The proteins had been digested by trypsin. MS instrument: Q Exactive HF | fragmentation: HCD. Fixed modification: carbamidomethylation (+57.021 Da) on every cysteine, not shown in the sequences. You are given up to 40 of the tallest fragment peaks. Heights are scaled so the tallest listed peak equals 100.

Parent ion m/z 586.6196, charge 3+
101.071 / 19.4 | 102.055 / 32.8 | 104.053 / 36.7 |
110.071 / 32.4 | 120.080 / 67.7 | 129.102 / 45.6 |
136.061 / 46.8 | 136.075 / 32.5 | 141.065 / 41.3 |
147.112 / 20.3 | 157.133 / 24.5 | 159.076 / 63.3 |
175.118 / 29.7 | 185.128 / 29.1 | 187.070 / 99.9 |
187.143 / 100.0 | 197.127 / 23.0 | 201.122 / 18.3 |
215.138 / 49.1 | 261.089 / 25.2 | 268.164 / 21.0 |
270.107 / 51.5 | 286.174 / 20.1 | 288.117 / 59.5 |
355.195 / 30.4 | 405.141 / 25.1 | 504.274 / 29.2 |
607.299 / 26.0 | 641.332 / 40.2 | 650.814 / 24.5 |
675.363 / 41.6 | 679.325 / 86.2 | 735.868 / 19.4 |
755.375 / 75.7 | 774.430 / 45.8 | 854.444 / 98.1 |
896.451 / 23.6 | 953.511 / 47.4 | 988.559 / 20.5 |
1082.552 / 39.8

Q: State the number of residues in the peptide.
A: 16 residues.

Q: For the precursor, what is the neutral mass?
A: Multiplying (m/z − 1.00728) by 3 gives a neutral mass of 1756.837 Da.

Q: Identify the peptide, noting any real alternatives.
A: GETLGSMEVVNHELSR
Est. probability: 0.99

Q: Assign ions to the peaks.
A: {"175.118": "y1", "504.274": "y4", "641.332": "y5", "755.375": "y6", "854.444": "y7", "953.511": "y8", "1082.552": "y9", "607.299": "y10^2", "650.814": "y11^2", "679.325": "y12^2", "735.868": "y13^2", "187.070": "b2", "288.117": "b3", "270.107": "b3-H2O", "159.076": "a2", "187.143": "int TL-CO", "197.127": "int TL-H2O", "201.122": "int LS", "215.138": "int TL", "261.089": "int ME", "405.141": "int GSME", "102.055": "immonium E", "104.053": "immonium M", "110.071": "immonium H"}

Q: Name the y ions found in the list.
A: y1, y4, y5, y6, y7, y8, y9, y10, y11, y12 and y13.

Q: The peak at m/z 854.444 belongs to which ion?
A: The peak at m/z 854.444 comes from y7, that is, the last 7 residues (VNHELSR), charge 1+.

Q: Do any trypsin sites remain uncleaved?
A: No missed cleavages.

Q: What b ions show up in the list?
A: b2 and b3.